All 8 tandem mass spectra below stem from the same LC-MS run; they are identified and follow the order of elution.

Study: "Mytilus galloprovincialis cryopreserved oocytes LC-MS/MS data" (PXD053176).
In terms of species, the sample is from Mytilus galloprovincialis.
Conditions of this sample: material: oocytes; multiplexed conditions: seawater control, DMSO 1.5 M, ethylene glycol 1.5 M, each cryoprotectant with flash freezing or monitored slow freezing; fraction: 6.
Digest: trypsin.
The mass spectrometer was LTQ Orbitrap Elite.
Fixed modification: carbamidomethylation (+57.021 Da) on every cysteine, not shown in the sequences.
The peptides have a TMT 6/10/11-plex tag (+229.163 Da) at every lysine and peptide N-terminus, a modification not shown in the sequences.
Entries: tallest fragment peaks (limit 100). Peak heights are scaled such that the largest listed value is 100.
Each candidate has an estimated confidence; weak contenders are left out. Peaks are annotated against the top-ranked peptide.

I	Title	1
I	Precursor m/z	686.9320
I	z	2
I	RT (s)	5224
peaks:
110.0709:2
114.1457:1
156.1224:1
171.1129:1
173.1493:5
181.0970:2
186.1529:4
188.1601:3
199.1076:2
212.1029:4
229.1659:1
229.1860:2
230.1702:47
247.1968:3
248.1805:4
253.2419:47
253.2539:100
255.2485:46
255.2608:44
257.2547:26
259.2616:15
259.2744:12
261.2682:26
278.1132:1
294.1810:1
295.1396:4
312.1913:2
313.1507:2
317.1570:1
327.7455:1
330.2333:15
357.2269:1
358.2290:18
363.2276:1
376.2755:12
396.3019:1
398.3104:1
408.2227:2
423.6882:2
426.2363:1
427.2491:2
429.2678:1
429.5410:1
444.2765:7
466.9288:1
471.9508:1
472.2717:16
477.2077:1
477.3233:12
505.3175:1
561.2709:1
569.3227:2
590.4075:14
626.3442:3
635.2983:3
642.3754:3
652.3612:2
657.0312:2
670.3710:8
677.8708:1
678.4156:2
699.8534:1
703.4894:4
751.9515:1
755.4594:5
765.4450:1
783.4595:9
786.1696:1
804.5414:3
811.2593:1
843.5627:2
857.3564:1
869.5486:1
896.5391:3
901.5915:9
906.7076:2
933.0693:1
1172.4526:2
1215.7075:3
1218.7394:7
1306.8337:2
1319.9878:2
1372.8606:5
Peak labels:
376.2755: y1 +K
477.3233: y2 +T
590.4075: y3 +I
703.4894: y4 +I
804.5414: y5 +T
901.5915: y6 +P
358.2290: b1 +Q
472.2717: b2 +N
569.3227: b3 +P
670.3710: b4 +T
783.4595: b5 +I
896.5391: b6 +I
652.3612: b4-H2O
765.4450: b5-H2O
330.2333: a1
444.2765: a2
642.3754: a4
755.4594: a5
678.4156: precursor-NH3++
1372.8606: precursor
294.1810: int PTI-H2O
295.1396: int NPT-H2O
312.1913: int PTI
313.1507: int NPT
426.2363: int NPTI
429.2678: int TIIT
230.1702: tag ion
Putative peptide: QNPTIITK (prob. 99%)

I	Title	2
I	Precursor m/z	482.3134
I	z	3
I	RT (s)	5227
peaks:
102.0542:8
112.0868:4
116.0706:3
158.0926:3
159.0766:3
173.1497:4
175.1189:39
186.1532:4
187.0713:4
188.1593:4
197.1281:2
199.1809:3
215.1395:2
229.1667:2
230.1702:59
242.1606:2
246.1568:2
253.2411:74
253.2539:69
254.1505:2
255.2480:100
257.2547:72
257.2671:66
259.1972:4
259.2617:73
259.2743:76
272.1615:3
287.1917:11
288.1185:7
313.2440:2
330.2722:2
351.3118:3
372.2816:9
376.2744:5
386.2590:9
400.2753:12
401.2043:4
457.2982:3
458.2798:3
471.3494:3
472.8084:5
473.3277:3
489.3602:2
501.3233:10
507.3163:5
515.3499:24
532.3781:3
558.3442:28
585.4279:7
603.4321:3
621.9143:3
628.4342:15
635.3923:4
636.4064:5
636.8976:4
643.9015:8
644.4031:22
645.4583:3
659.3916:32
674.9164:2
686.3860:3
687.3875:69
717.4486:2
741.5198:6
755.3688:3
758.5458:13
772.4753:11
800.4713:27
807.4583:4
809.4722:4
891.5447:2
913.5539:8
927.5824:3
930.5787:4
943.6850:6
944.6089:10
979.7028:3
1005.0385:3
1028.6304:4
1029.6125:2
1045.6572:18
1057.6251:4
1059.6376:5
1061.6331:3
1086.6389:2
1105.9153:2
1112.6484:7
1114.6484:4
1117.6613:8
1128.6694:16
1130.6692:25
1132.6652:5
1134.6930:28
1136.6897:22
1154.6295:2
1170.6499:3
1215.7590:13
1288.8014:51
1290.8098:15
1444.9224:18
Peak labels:
175.1189: y1 +R
532.3781: y2 +K
645.4583: y3 +I
758.5458: y4 +I
944.6089: y6 +GE
472.8084: y6++
1045.6572: y7 +T
287.1917: b1 +G
400.2753: b2 +L
501.3233: b3 +T
558.3442: b4 +G
687.3875: b5 +E
800.4713: b6 +I
913.5539: b7 +I
158.0926: y1-NH3
515.3499: y2-NH3
628.4342: y3-NH3
741.5198: y4-NH3
927.5824: y6-NH3
1028.6304: y7-NH3
259.1972: a1
372.2816: a2
473.3277: a3
659.3916: a5
772.4753: a6
1444.9224: precursor
254.1505: int LTG-H2O
272.1615: int LTG
288.1185: int TGE
401.2043: int LTGE
102.0542: imm. E
112.0868: imm. R-NH3
230.1702: tag ion
Putative peptide: GLTGEIIKR (prob. 99%)

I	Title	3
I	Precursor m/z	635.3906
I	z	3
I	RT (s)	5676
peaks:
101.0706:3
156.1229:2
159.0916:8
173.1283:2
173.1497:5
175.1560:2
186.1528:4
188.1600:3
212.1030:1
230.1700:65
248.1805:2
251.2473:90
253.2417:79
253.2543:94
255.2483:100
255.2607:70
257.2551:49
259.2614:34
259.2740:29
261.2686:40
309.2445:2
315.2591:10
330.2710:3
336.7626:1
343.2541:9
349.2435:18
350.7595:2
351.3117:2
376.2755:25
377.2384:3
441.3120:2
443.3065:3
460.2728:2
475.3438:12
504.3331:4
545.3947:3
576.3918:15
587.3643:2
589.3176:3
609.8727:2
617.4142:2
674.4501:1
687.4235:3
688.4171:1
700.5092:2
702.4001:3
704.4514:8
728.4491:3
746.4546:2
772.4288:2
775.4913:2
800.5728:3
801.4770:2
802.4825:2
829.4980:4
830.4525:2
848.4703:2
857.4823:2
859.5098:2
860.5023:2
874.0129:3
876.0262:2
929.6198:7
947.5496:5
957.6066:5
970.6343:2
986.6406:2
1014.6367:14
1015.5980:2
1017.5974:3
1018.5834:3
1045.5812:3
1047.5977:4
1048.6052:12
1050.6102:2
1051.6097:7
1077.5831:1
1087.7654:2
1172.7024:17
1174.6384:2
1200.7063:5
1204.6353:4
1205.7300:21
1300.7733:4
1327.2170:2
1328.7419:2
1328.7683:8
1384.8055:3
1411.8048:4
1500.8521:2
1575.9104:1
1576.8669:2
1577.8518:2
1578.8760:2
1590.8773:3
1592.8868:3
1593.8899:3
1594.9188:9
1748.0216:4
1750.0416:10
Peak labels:
376.2755: y1 +K
475.3438: y2 +V
576.3918: y3 +T
704.4514: y4 +Q
947.5496: y6 +GW
1204.6353: y8 +QE
343.2541: b1 +I
700.5092: b2 +K
350.7595: b2++
957.6066: b4 +QE
1014.6367: b5 +G
1200.7063: b6 +W
1328.7683: b7 +Q
687.4235: y4-NH3
1411.8048: b8-H2O
315.2591: a1
800.5728: a3
929.6198: a4
986.6406: a5
1300.7733: a7
101.0706: imm. Q
159.0916: imm. W
230.1700: tag ion
Putative peptide: IKQEGWQTVK (prob. 90%)

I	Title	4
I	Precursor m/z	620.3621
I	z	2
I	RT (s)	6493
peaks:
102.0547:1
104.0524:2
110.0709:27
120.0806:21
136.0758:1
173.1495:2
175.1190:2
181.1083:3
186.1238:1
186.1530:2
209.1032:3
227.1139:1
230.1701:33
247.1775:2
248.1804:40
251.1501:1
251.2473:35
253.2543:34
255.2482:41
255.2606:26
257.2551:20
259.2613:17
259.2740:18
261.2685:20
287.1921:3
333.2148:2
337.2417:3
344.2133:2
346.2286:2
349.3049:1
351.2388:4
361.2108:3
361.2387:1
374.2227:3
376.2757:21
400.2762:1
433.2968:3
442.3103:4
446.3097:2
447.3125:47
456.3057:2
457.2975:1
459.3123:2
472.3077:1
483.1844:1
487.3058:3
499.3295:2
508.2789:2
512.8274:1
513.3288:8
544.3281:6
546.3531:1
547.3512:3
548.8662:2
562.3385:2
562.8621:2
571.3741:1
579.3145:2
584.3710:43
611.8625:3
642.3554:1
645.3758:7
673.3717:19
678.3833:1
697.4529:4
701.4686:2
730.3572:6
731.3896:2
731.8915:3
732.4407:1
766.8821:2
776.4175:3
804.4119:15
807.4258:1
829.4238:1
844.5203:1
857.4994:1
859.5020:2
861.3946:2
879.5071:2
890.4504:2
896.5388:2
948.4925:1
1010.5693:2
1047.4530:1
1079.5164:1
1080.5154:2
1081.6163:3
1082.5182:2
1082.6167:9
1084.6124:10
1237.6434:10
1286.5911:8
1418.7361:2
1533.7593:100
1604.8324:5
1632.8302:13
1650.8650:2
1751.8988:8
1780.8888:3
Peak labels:
376.2757: y1 +K
433.2968: y2 +G
562.3385: y3 +E
732.4407: y5 +AV
879.5071: y6 +F
361.2108: b1 +M
508.2789: b2 +F
579.3145: b3 +A
678.3833: b4 +V
807.4258: b5 +E
544.3281: y3-H2O
333.2148: a1
102.0547: imm. E
104.0524: imm. M
120.0806: imm. F
230.1701: tag ion
Putative peptide: MFAVEGK (prob. 90%)

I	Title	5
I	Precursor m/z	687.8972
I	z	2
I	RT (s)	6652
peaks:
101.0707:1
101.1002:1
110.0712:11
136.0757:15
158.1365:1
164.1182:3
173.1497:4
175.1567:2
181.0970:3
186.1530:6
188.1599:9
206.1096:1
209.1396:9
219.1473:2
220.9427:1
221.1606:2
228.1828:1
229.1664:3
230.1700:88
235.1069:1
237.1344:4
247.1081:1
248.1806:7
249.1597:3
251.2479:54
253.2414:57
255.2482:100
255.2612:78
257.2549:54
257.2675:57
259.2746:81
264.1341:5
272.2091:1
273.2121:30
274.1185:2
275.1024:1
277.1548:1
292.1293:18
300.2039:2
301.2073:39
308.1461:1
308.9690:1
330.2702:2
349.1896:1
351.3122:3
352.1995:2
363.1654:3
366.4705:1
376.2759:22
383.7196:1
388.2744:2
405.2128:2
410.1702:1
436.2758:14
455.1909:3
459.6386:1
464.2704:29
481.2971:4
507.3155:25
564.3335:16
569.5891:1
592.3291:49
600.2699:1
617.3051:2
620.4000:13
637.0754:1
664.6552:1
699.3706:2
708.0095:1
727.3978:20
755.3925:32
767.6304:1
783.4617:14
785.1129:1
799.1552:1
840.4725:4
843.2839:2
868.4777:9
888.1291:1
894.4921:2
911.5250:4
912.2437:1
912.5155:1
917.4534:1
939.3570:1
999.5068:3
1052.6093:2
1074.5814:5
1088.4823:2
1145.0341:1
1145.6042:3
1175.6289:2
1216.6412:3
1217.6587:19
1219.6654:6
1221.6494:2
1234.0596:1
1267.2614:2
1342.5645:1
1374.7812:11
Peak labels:
376.2759: y1 +K
507.3155: y2 +M
620.4000: y3 +I
783.4617: y4 +Y
911.5250: y5 +Q
1074.5814: y6 +Y
301.2073: b1 +A
464.2704: b2 +Y
592.3291: b3 +Q
755.3925: b4 +Y
868.4777: b5 +I
383.7196: y4-NH3++
894.4921: y5-NH3
273.2121: a1
436.2758: a2
564.3335: a3
727.3978: a4
1374.7812: precursor
405.2128: int QYI
455.1909: int YQY
101.0707: imm. Q
136.0757: imm. Y
230.1700: tag ion
Putative peptide: AYQYIMK (prob. 99%)

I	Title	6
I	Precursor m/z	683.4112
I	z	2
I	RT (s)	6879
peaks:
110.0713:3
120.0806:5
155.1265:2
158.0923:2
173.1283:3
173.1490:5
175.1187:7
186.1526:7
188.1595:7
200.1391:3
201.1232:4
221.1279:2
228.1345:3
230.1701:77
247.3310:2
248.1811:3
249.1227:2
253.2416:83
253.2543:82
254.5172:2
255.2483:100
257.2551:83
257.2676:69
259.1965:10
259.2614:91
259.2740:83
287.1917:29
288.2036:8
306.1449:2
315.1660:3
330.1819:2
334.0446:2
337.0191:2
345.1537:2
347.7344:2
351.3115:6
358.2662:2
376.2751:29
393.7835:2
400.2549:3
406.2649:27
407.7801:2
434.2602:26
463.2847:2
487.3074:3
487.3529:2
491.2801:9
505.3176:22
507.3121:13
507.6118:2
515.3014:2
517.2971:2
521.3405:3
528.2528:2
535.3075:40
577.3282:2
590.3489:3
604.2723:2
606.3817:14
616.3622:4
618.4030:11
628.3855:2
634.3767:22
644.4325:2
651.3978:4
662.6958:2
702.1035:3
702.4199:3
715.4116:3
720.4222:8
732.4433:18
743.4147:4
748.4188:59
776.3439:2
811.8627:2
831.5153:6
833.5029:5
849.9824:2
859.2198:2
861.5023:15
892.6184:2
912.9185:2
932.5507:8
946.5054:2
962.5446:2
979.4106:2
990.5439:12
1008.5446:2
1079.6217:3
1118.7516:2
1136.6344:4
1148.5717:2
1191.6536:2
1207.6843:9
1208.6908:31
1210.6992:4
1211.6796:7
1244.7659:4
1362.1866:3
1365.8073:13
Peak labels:
376.2751: y1 +K
505.3176: y2 +E
618.4030: y3 +I
732.4433: y4 +N
831.5153: y5 +V
1079.6217: y7 +FT
287.1917: b1 +G
434.2602: b2 +F
535.3075: b3 +T
634.3767: b4 +V
748.4188: b5 +N
861.5023: b6 +I
990.5439: b7 +E
358.2662: y1-H2O
487.3074: y2-H2O
715.4116: y4-NH3
517.2971: b3-H2O
616.3622: b4-H2O
259.1965: a1
406.2649: a2
507.3121: a3
606.3817: a4
720.4222: a5
833.5029: a6
962.5446: a7
1365.8073: precursor
315.1660: int TVN
120.0806: imm. F
230.1701: tag ion
Putative peptide: GFTVNIEK (prob. 99%)

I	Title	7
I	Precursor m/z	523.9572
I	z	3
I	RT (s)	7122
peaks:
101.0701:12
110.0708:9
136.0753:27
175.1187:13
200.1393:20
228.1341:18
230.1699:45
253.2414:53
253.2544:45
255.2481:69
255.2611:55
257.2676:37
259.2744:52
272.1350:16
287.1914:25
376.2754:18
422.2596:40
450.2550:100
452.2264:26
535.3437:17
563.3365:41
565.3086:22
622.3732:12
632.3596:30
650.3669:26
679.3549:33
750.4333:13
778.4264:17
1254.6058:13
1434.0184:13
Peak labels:
175.1187: y1 +R
452.2264: y3 +YN
565.3086: y4 +I
679.3549: y5 +N
287.1914: b1 +G
450.2550: b2 +Y
563.3365: b3 +I
650.3669: b4 +S
778.4264: b5 +Q
272.1350: y2-NH3
632.3596: b4-H2O
422.2596: a2
535.3437: a3
622.3732: a4
750.4333: a5
200.1393: int LN-CO
228.1341: int LN
101.0701: imm. Q
136.0753: imm. Y
230.1699: tag ion
Putative peptide: GYISQLNIYNR (prob. 99%)

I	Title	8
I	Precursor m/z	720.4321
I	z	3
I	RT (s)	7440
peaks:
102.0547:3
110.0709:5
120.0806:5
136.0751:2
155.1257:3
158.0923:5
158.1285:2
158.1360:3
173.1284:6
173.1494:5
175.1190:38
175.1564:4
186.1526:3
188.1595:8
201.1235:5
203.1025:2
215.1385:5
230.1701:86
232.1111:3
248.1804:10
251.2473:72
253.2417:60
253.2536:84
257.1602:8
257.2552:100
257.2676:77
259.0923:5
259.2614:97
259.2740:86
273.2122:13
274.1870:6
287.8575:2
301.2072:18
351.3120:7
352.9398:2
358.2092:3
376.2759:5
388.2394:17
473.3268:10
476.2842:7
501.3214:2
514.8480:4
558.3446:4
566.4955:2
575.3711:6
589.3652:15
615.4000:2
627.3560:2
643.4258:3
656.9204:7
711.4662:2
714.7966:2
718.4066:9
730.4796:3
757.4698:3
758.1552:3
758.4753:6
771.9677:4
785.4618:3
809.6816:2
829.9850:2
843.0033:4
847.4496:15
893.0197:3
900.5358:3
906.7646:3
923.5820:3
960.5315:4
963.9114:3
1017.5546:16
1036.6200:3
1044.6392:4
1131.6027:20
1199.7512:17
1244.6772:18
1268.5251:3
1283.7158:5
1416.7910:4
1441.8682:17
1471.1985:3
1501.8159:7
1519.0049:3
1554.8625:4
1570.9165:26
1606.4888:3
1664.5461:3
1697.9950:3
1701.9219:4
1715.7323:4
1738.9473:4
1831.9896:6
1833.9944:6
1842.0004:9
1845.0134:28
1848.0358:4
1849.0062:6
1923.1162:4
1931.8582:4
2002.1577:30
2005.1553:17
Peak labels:
175.1190: y1 +R
274.1870: y2 +V
476.2842: y4 +TT
589.3652: y5 +I
718.4066: y6 +E
847.4496: y7 +E
960.5315: y8 +I
1017.5546: y9 +G
1131.6027: y10 +N
1244.6772: y11 +L
829.9850: y13++ +GK
301.2072: b1 +A
388.2394: b2 +S
501.3214: b3 +I
558.3446: b4 +G
514.8480: b6++ +KL
1199.7512: b8 +NG
656.9204: b9++ +I
1441.8682: b10 +E
1570.9165: b11 +E
893.0197: b13++ +IT
158.0923: y1-NH3
257.1602: y2-NH3
358.2092: y3-NH3
273.2122: a1
473.3268: a3
615.4000: int SIGK
102.0547: imm. E
230.1701: tag ion
Putative peptide: ASIGKLNGIEEITTVR (prob. 99%)